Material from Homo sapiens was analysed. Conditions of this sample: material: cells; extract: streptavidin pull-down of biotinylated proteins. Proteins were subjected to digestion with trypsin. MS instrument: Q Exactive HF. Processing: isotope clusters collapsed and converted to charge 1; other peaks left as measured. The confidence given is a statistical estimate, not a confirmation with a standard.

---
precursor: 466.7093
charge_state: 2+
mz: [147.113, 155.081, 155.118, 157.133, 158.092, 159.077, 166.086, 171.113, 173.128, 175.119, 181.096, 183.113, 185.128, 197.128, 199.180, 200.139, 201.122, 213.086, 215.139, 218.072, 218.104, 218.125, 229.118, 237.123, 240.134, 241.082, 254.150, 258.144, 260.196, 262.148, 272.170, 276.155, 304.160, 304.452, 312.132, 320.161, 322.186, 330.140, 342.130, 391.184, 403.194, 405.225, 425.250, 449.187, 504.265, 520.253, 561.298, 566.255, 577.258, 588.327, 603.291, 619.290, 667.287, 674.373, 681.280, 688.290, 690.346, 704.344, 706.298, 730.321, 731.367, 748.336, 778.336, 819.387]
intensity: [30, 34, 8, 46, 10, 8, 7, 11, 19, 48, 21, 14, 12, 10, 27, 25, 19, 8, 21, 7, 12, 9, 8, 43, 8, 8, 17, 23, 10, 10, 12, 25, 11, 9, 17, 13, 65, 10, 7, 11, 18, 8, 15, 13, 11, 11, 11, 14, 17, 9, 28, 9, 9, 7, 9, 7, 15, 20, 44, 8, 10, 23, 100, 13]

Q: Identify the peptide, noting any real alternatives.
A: GPPDEDFR
Posterior probability: 0.99

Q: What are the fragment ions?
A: 175.119 y1+; 322.186 y2+; 566.255 y4+; 681.280 y5+; 778.336 y6+; 155.081 b2+; 158.092 y1-NH3+; 342.130 int(PDE)